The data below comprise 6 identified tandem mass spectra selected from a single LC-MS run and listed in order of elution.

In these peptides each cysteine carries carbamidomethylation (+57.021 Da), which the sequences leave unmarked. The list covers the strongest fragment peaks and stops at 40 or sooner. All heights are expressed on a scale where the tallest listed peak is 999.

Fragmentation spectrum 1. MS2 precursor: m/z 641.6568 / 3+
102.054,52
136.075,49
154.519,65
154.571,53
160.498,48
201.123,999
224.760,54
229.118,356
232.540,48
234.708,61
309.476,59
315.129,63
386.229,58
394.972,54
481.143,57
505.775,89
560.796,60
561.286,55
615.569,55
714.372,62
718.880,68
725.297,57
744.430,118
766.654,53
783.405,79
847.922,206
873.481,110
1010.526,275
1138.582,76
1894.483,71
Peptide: DLEEANIQHEGTLANLR - probable
Annotated peaks: imm. E 102.054, a_2+ 201.123, b_2+ 229.118, int. EAN 315.129, y_9++ 505.775, y_10-H2O++ 560.796, y_10-NH3++ 561.286, y_13++ 718.880, y_7+ 744.430, y_14++ 783.405, y_15++ 847.922, y_8+ 873.481, y_9+ 1010.526, y_10+ 1138.582

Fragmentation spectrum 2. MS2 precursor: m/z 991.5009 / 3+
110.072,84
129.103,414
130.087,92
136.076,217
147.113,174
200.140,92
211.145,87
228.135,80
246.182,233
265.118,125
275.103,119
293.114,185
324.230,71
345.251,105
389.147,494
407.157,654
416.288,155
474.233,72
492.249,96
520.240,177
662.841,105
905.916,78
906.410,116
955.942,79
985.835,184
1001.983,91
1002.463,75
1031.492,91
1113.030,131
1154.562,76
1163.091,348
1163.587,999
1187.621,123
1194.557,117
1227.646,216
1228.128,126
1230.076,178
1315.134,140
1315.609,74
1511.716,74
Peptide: EYNLKPIIAEQYGEHGSMYYAVAVVK - probable
Annotated peaks: imm. H 110.072, y_1-H2O+ 129.103, y_1-NH3+ 130.087, imm. Y 136.076, y_1+ 147.113, int. NL-CO 200.140, int. PI 211.145, int. NL 228.135, y_2+ 246.182, a_2+ 265.118, b_2-H2O+ 275.103, b_2+ 293.114, int. PII 324.230, y_3+ 345.251, b_3-H2O+ 389.147, b_3+ 407.157, y_4+ 416.288, a_4+ 492.249, b_4+ 520.240, y_12++ 662.841, precursor-NH3+++ 985.835, y_21-NH3++ 1154.562, y_21++ 1163.091, y_11+ 1187.621

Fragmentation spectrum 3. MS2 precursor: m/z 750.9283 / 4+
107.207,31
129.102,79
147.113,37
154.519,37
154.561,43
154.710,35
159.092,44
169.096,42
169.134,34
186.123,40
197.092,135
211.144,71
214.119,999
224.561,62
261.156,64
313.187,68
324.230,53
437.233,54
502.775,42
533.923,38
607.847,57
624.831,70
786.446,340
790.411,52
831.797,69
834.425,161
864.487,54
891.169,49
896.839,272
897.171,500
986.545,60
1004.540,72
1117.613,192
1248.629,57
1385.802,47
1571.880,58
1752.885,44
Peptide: VNVPVVGGHSGVTIIPLISQAKPTVEFNK - probable
Annotated peaks: y_1-H2O+ 129.102, y_1+ 147.113, a_2+ 186.123, b_2-NH3+ 197.092, int. IP 211.144, b_2+ 214.119, y_2+ 261.156, b_3+ 313.187, int. IIP 324.230, y_11++ 624.831, y_14++ 786.446, y_7+ 834.425, y_25+++ 864.487, y_26+++ 896.839, y_26+++ iso1 897.171, y_14+ 1571.880

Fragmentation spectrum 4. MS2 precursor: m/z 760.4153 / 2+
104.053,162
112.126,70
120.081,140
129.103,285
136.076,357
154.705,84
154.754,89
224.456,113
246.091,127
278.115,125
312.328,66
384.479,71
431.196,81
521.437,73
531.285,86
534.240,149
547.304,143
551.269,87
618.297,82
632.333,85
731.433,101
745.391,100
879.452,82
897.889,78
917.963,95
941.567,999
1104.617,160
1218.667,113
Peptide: LGMNYPLAIALDTK - probable
Annotated peaks: imm. M 104.053, y_1-H2O+ 129.103, imm. Y 136.076, int. MN 246.091, int. NY 278.115, y_5+ 547.304, y_7+ 731.433, y_9+ 941.567, y_10+ 1104.617, y_11+ 1218.667

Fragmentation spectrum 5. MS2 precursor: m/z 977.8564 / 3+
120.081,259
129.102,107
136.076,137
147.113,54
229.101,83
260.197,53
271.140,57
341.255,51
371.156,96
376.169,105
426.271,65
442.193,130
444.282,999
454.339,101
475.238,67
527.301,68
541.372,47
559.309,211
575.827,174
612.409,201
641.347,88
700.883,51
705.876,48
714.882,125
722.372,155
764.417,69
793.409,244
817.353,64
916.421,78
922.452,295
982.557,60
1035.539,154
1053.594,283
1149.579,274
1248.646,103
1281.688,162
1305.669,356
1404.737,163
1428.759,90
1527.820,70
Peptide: KVIISAPSADAPMFVVGVNLEAYDPSLK - confident
Annotated peaks: imm. F 120.081, y_1-H2O+ 129.102, imm. Y 136.076, y_1+ 147.113, int. PM 229.101, y_2+ 260.197, int. GVN 271.140, b_3+ 341.255, int. PSAD 371.156, int. PMF 376.169, y_4-H2O+ 426.271, int. PSADA 442.193, y_4+ 444.282, b_4+ 454.339, int. PMFV 475.238, b_11++ 527.301, b_5+ 541.372, y_5+ 559.309, b_12++ 575.827, b_6+ 612.409, b_13++ 641.347, b_14-H2O++ 705.876, b_14++ 714.882, y_6+ 722.372, b_15++ 764.417, y_7+ 793.409, y_8+ 922.452, b_10+ 982.557, y_9+ 1035.539, b_11+ 1053.594, y_10+ 1149.579, y_11+ 1248.646, b_13+ 1281.688, y_12+ 1305.669, y_13+ 1404.737, b_14+ 1428.759, b_15+ 1527.820

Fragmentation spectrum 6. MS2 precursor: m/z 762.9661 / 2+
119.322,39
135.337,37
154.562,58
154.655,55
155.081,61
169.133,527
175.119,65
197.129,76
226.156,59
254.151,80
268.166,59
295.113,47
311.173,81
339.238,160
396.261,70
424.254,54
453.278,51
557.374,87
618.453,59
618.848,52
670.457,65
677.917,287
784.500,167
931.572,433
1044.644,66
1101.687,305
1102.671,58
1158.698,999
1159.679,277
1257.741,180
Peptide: LGPVGGIFNLAVVLR - confident
Annotated peaks: int. GP 155.081, int. PV-CO 169.133, y_1+ 175.119, int. PV 197.129, int. GPV 254.151, b_3+ 268.166, int. GPVG 311.173, a_5+ 396.261, b_5+ 424.254, y_5+ 557.374, y_6+ 670.457, y_13++ 677.917, y_7+ 784.500, y_8+ 931.572, y_9+ 1044.644, y_10+ 1101.687, y_11+ 1158.698

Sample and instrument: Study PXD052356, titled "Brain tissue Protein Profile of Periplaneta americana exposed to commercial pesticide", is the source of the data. Species: Periplaneta americana. Proteome of brain tissue from American cockroaches killed by exposure to a commercial pesticide (Laxman Rekha) was profiled to identify proteins expressed under pesticide stress. A single pooled brain lysate from treated insects was analysed. Sample conditions: material: brain tissue; treatment: commercial pesticide (Laxman Rekha). The peptides result from digestion with trypsin. Instrument: Q Exactive (fragmentation by HCD).